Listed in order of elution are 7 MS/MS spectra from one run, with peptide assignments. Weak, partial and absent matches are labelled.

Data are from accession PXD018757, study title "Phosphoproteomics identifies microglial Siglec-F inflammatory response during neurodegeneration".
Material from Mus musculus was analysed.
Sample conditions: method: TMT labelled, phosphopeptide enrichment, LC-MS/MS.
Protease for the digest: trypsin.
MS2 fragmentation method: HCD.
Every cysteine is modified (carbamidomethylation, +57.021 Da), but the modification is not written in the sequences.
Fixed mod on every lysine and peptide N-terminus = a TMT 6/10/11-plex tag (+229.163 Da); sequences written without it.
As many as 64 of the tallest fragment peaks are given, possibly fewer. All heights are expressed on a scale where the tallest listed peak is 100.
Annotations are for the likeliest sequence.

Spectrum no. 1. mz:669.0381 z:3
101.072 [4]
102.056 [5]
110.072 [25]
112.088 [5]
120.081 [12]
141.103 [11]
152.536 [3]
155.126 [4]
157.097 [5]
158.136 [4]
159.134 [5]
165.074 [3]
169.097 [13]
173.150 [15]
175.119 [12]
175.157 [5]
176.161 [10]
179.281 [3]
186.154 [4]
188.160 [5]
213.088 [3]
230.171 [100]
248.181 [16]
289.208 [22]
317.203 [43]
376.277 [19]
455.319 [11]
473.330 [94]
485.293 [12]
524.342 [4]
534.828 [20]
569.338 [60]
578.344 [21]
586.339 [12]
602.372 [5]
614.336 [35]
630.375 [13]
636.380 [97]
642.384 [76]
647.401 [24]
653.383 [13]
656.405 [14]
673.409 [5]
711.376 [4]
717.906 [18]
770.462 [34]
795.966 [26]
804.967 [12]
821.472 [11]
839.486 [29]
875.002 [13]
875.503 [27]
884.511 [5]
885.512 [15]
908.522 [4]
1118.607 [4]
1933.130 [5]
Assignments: 376.277 y1+ +K, 473.330 y2+ +P, 602.372 y3+ +E, 673.409 y4+ +A, 770.462 y5+ +P, 317.203 b1+ +S, 485.293 b3+ +PA, 614.336 b4+ +E, 534.828 b6++ +PK, 455.319 y2-H2O+, 839.486 y6-H3PO4+, 647.401 y8-H3PO4++, 795.966 y11-H3PO4++, 569.338 b7-H3PO4++, 653.383 b9-H3PO4++, 717.906 b10-H3PO4++, 289.208 a1+, 586.339 a4+, 636.380 parent-H3PO4+++, 141.103 int(PA-CO), 169.097 int(PA), 102.056 immonium E, 230.171 tag ion
Hits:
#1 SPAEPKS(ph)PAEPK | secure, 99%
From protein: Neurofilament heavy polypeptide (Nefh, P19246)
Location: 559-570

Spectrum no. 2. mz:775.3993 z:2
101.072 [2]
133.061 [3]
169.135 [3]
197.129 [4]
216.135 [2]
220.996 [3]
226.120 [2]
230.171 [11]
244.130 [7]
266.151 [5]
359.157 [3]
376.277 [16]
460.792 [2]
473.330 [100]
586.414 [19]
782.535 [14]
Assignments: 376.277 y1+ +K, 473.330 y2+ +P, 586.414 y3+ +I, 230.171 tag ion
Hits:
#1 T(ph)MAAVT(ph)IPK | probable, 90%
From protein: Death-inducer obliterator 1 (Dido1, Q8C9B9)
Location: 540-548

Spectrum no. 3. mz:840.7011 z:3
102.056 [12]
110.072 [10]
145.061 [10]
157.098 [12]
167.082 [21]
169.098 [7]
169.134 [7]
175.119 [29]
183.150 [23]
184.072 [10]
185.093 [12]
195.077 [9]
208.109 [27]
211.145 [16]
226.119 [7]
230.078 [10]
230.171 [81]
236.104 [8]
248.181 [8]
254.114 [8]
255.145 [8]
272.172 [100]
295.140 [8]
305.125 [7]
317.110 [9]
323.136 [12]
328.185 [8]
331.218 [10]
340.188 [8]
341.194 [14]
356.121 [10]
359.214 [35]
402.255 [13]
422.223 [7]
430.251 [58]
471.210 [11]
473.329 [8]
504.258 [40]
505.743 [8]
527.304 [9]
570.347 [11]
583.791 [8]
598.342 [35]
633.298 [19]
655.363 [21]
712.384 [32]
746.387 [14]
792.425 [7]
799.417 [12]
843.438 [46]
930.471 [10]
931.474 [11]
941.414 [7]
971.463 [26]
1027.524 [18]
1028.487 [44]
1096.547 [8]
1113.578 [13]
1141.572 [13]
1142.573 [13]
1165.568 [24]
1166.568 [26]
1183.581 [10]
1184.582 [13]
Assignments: 175.119 y1+ +R, 272.172 y2+ +P, 941.414 y7+, 471.210 y7++, 359.214 b1+ +E, 430.251 b2+ +A, 527.304 b3+ +P, 598.342 b4+ +A, 655.363 b5+ +G, 712.384 b6+ +G, 799.417 b7+ +S, 971.463 b9+ +GD, 1028.487 b10+ +G, 1141.572 b11+ +L, 255.145 y2-NH3+, 341.194 y3-H3PO4+, 504.258 y4-H3PO4+, 633.298 y5-H3PO4+, 746.387 y6-H3PO4+, 843.438 y7-H3PO4+, 422.223 y7-H3PO4++, 930.471 y8-H3PO4+, 1027.524 y9-H3PO4+, 331.218 a1+, 402.255 a2+, 570.347 a4+, 1113.578 a11+, 145.061 int(GS), 157.098 int(PS-CO), 167.082 int(PS-H2O), 169.098 int(AP), 183.150 int(PL-CO), 185.093 int(PS), 211.145 int(PL), 226.119 int(PAG), 230.078 int(GDG), 317.110 int(GSGD), 340.188 int(PLE), 102.056 immonium E, 230.171 tag ion, 931.474 y8-H3PO4+ isotope, 1142.573 b11+ isotope
Hits:
#1 EAPAGGSGDGLSS(ph)PSPLEYS(ph)PR | probable, 85%
#2 EAPAGGSGDGLS(ph)SPSPLEYS(ph)PR | outside chance, 10%
Too few site-determining ions to place the modification firmly.
From protein: Rootletin (Crocc, Q8CJ40)
Location: 1457-1478

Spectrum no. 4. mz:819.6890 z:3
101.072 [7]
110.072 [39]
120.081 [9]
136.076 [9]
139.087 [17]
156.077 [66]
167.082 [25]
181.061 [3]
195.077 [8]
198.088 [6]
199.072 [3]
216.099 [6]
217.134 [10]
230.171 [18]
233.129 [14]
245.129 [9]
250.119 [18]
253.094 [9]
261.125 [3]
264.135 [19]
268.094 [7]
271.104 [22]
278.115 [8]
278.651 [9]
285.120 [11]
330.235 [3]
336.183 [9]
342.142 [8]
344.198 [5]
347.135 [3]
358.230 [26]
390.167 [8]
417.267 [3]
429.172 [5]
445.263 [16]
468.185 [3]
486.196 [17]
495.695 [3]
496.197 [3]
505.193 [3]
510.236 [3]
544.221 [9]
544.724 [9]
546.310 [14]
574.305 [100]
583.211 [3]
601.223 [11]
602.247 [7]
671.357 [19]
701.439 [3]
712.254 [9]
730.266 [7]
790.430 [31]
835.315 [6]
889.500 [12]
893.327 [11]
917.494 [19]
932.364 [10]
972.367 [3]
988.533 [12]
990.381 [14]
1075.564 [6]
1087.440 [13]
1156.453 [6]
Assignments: 156.077 y1+ +H, 271.104 y2+ +D, 342.142 y3+ +A, 429.172 y4+ +S, 486.196 y5+ +G, 601.223 y6+ +D, 730.266 y7+ +E, 893.327 y8+ +Y, 990.381 y9+ +P, 495.695 y9++, 1087.440 y10+ +P, 544.221 y10++, 358.230 b1+ +Q, 445.263 b2+ +S, 574.305 b3+ +E, 671.357 b4+ +P, 917.494 b6+ +FV, 988.533 b7+ +A, 1075.564 b8+ +S, 253.094 y2-H2O+, 468.185 y5-H2O+, 583.211 y6-H2O+, 712.254 y7-H2O+, 972.367 y9-H2O+, 1156.453 y11-H3PO4+, 330.235 a1+, 417.267 a2+, 546.310 a3+, 889.500 a6+, 198.088 int(SQ-H2O), 216.099 int(SQ), 217.134 int(PF-CO), 233.129 int(PY-CO), 245.129 int(PF), 261.125 int(PY), 344.198 int(PFV), 390.167 int(PYE), 505.193 int(PYED), 602.247 int(PPYED), 101.072 immonium Q, 110.072 immonium H, 120.081 immonium F, 136.076 immonium Y, 230.171 tag ion, 496.197 y9++ isotope, 544.724 y10++ isotope
Hits:
#1 QSEPFVASQS(ph)PPYEDGSADH | secure, 98%
From protein: Potassium channel subfamily K member 1 (Kcnk1, O08581)
Location: 317-336

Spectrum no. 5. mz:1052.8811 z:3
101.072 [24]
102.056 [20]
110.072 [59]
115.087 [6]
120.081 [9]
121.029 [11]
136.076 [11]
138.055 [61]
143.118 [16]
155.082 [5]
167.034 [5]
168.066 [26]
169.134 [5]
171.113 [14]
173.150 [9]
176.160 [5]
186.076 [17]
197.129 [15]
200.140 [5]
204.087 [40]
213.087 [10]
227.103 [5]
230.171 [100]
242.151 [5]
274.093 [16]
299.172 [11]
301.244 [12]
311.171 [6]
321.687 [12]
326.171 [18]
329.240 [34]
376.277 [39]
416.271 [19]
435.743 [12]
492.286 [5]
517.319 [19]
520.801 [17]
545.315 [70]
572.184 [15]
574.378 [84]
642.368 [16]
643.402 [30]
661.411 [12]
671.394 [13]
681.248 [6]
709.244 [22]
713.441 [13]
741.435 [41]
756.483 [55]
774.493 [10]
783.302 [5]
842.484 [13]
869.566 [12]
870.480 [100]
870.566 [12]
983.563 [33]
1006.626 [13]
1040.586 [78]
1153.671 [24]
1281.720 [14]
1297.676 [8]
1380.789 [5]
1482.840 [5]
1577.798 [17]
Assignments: 376.277 y1+ +K, 574.378 y3+ +PT, 329.240 b1+ +V, 416.271 b2+ +S, 545.315 b3+ +E, 642.368 b4+ +P, 741.435 b5+ +V, 870.480 b6+ +E, 983.563 b7+ +I, 1040.586 b8+ +G, 1153.671 b9+ +I, 1281.720 b10+ +Q, 1380.789 b11+ +V, 643.402 y4-H3PO4+, 756.483 y5-H3PO4+, 869.566 y6-H3PO4+, 1006.626 y7-H3PO4+, 1577.798 y12-H3PO4+, 301.244 a1+, 517.319 a3+, 713.441 a5+, 842.484 a6+, 143.118 int(IG-CO), 169.134 int(PV-CO), 171.113 int(IG), 197.129 int(PV), 213.087 int(PD), 227.103 int(EP), 242.151 int(IQ), 299.172 int(GIQ), 326.171 int(EPV), 572.184 int(PDEDD), 709.244 int(PDEDDH), 101.072 immonium Q, 102.056 immonium E, 110.072 immonium H, 230.171 tag ion, 870.566 y6-H3PO4+ isotope
Hits:
#1 VSEPVEIGIQVTPDEDDHLLS(ph)PTK | secure, 99%
From protein: B-cell lymphoma/leukemia 11B (Bcl11b, Q99PV8)
Location: 108-131

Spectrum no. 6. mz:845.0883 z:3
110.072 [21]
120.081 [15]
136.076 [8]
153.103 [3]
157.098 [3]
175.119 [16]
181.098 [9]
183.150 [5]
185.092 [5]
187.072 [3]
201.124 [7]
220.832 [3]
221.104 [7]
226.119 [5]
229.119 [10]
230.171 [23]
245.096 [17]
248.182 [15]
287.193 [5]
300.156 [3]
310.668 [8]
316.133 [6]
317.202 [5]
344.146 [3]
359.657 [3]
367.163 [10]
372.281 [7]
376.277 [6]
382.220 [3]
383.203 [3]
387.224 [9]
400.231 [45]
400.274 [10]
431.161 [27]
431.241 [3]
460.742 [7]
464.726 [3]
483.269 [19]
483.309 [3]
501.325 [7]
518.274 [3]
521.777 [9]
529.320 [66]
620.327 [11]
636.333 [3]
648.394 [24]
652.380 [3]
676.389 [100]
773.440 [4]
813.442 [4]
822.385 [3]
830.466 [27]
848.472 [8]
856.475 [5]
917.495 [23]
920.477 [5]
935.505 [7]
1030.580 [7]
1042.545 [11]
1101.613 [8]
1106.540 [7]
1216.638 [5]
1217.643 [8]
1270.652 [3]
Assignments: 175.119 y1+ +R, 400.231 y3+ +PQ, 359.657 y5++ +HT(ph), 464.726 y7++ +PI, 287.193 b1+ +G, 400.274 b2+ +I, 529.320 b3+ +E, 676.389 b4+ +F, 773.440 b5+ +P, 920.477 b6+ +M(ox), 1106.540 b8+ +AD, 382.220 y3-H2O+, 383.203 y3-NH3+, 483.269 y4-H3PO4+, 620.327 y5-H3PO4+, 310.668 y5-H3PO4++, 830.466 y7-H3PO4+, 917.495 y8-H3PO4+, 1030.580 y9-H3PO4+, 1101.613 y10-H3PO4+, 1216.638 y11-H3PO4+, 856.475 b6-CH4SO+, 1042.545 b8-CH4SO+, 1270.652 b10-CH4SO+, 372.281 a2+, 501.325 a3+, 648.394 a4+, 157.098 int(SP-CO), 185.092 int(SP), 187.072 int(AD), 201.124 int(LS), 226.119 int(PQ), 229.119 int(DL), 245.096 int(PM(ox)), 300.156 int(ADL), 316.133 int(PM(ox)A), 344.146 int(DLD), 431.161 int(PM(ox)AD), 110.072 immonium H, 120.081 immonium F, 230.171 tag ion
Hits:
#1 GIEFPM(ox)ADLDALSPIHT(ph)PQR | secure, 99%
From protein: TOM1-like protein 2 (Tom1l2, Q5SRX1)
Location: 148-167

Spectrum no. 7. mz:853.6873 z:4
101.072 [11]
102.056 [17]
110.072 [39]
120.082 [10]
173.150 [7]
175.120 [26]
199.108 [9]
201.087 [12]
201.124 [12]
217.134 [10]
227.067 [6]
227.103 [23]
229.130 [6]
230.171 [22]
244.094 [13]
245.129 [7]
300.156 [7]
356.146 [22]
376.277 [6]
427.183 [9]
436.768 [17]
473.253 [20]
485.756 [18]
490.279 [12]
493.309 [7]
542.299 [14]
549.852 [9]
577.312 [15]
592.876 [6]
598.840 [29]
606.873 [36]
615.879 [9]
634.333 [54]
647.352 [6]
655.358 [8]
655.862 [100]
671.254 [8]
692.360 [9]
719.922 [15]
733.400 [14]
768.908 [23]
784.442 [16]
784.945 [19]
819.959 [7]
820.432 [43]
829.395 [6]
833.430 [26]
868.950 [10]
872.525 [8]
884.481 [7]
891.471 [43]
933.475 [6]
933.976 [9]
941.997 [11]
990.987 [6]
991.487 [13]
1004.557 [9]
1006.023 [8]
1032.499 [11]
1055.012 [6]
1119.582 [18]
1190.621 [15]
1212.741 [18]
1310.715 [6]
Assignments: 175.120 y1+ +R, 490.279 y4+ +PFA, 577.312 y5+ +S, 634.333 y6+ +G, 733.400 y7+ +V, 820.432 y8+ +S, 891.471 y9+ +A, 1004.557 y10+ +I, 1119.582 y11+ +D, 1190.621 y12+ +A, 485.756 b4++, 542.299 b5++ +L, 598.840 b6++ +L, 1310.715 b7+ +N, 655.862 b7++, 768.908 b9++ +PE, 833.430 b10++ +E, 868.950 b11++ +A, 933.475 b12++ +E, 990.987 b13++ +D, 1055.012 b14++ +Q, 229.130 y2-NH3+, 473.253 y4-NH3+, 872.525 b4-H3PO4+, 436.768 b4-H3PO4++, 493.309 b5-H3PO4++, 549.852 b6-H3PO4++, 1212.741 b7-H3PO4+, 606.873 b7-H3PO4++, 647.352 b7-NH3++, 719.922 b9-H3PO4++, 784.442 b10-H3PO4++, 819.959 b11-H3PO4++, 884.481 b12-H3PO4++, 941.997 b13-H3PO4++, 1006.023 b14-H3PO4++, 199.108 int(PE-CO), 201.087 int(EA), 217.134 int(PF-CO), 227.103 int(PE), 244.094 int(DQ), 245.129 int(PF), 300.156 int(LAD), 356.146 int(PEE), 427.183 int(PEEA), 671.254 int(PEEAED), 101.072 immonium Q, 102.056 immonium E, 120.082 immonium F, 230.171 tag ion, 784.945 b10-H3PO4++ isotope, 933.976 b12++ isotope, 991.487 b13++ isotope
Hits:
#1 S(ph)KTDLLNPEEAEDQLADIASVGSPFAR | uncertain, 60%
#2 SKT(ph)DLLNPEEAEDQLADIASVGSPFAR | outside chance, 35%
Too few site-determining ions to place the modification firmly.
From protein: Voltage-dependent P/Q-type calcium channel subunit alpha-1A (Cacna1a, P97445)
Location: 431-457